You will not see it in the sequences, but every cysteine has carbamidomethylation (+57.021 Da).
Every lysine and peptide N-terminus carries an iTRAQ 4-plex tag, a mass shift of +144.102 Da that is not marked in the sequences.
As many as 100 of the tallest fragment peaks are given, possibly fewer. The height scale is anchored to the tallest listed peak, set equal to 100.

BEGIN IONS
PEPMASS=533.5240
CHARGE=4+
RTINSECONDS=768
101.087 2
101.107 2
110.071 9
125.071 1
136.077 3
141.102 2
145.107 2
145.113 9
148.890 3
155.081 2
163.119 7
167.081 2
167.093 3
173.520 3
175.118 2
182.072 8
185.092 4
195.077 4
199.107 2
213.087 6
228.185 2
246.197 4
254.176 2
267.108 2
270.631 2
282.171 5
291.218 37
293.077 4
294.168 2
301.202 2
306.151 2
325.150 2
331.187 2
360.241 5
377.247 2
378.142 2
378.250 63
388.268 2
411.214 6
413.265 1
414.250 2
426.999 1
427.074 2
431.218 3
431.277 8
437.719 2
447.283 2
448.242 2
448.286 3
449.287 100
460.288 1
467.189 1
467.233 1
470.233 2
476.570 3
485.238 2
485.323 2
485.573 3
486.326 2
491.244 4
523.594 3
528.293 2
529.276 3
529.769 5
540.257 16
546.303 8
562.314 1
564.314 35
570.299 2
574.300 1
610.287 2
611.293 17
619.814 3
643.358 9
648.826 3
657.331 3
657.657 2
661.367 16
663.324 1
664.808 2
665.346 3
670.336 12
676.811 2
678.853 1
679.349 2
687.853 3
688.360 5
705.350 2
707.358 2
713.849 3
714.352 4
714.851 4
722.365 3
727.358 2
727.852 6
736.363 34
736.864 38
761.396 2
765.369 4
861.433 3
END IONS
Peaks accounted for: imm(H) = 110.071, internal PG = 155.081, internal PT = 199.107, a1 = 254.176, b3++ = 270.631, b1 = 282.171, y1 = 291.218, internal HR = 294.168, b4++ = 306.151, y2-H2O = 360.241, y2 = 378.250, b2 = 411.214, y3-H2O = 431.277, internal PGHR = 448.242, y3 = 449.287, b12+++ = 491.244, b13+++ = 523.594, y9-H2O++ = 528.293, parent-NH3++++ = 529.276, b8++ = 529.769, b3 = 540.257, y4-NH3 = 546.303, y15+++ = 574.300, b4 = 611.293, b10-H2O++ = 619.814, y5-NH3 = 643.358, b11-H2O++ = 670.336, b11++ = 679.349, b12-H2O++ = 727.358, b12-NH3++ = 727.852, b12++ = 736.363, b12++ isotope = 736.864, b6 = 765.369
Proposed peptide: HEEAPGHRPTTNPNASK (very high, 99%)
Modified residues: only the fixed ones; Chemical formula: C84[13C]6H143N29[15N]2O29; Calculated mass: 2130.0810 Da; Mass error: -6.6 ppm; Backbone bonds with an ion: 12 of 16; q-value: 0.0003; From protein: Cysteine and glycine-rich protein 1 (CSRP1, P21291); Residues: 92-108; Measured neutral mass: 2130.067 Da; Order taken from the database: P5-G6, H7-R8, P9-T11

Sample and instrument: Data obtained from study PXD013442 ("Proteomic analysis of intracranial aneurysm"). The sample derives from Homo sapiens. The sample: material: brain vessel tissue; groups in itraq mix: control and three intracranial aneurysm subgroups (pooled). For digestion, trypsin was used. Mass spectrometer: LTQ Orbitrap. Fragmentation method: HCD.